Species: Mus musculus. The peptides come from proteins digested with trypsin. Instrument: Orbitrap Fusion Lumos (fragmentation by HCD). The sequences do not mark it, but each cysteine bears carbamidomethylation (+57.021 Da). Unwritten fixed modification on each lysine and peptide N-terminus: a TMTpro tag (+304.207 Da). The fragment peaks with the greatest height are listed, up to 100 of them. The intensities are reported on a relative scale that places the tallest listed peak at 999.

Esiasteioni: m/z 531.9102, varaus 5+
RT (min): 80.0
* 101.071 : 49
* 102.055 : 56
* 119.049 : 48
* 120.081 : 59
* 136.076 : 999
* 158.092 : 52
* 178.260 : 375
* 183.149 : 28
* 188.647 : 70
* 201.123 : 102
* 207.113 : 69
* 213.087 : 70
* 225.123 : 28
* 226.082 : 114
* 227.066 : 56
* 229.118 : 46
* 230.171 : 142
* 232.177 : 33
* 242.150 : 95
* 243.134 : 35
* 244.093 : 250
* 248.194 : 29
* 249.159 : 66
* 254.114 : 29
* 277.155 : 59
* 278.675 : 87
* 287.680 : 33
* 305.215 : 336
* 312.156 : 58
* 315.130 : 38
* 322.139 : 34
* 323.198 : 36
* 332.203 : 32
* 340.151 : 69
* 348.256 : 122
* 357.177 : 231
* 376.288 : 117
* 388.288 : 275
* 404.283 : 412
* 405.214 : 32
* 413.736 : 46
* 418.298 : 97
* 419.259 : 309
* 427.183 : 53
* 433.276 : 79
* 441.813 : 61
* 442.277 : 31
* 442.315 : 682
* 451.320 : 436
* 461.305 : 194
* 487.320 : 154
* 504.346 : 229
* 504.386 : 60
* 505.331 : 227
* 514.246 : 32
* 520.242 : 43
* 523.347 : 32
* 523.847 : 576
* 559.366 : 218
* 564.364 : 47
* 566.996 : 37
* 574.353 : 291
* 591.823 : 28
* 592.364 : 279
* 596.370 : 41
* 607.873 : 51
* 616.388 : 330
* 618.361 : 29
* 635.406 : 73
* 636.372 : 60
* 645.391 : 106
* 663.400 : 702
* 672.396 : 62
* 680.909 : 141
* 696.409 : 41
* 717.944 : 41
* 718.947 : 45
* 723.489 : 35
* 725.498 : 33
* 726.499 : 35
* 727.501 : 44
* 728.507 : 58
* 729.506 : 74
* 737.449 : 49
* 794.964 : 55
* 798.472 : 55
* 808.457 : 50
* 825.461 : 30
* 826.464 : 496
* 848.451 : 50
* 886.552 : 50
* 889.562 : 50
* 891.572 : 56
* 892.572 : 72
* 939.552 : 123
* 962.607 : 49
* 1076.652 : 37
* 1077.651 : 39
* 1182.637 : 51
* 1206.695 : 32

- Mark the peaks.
  101.071: imm. Q, 102.055: imm. E, 136.076: imm. Y, 201.123: int DI-CO, 225.123: int IE-H2O, 229.118: int DI, 242.150: int LQ, 243.134: int IE, 244.093: int QD, 249.159: int YL-CO, 277.155: int YL, 305.215: tag ion, 315.130: int ENA, 322.139: int SAY, 357.177: int LQD, 376.288: a1, 404.283: b1, 405.214: int YLQ, 442.315: y2^2, 451.320: y1, 487.320: b2-H2O, 505.331: b2, 520.242: int YLQD, 523.847: y3^2, 559.366: y4^2, 564.364: a3, 574.353: b3-H2O, 592.364: b3, 596.370: int YK, 607.873: y5-NH3^2, 616.388: y5^2, 635.406: a4, 645.391: b4-H2O, 663.400: b4, 672.396: y6-NH3^2, 680.909: y6^2, 737.449: y7^2, 794.964: y8^2, 798.472: a5, 808.457: b5-H2O, 826.464: b5, 939.552: b6, 1182.637: b8

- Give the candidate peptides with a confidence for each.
  VTSAYLQDIENAYKK
How sure: almost certain
Alternative assignments: -

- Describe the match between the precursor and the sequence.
  Since the calculated m/z is 531.9093, the error works out to +1.7 ppm.

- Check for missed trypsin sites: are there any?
  Missed after K14; count 1.

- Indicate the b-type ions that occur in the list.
  b1, b2, b3, b4, b5, b6 and b8.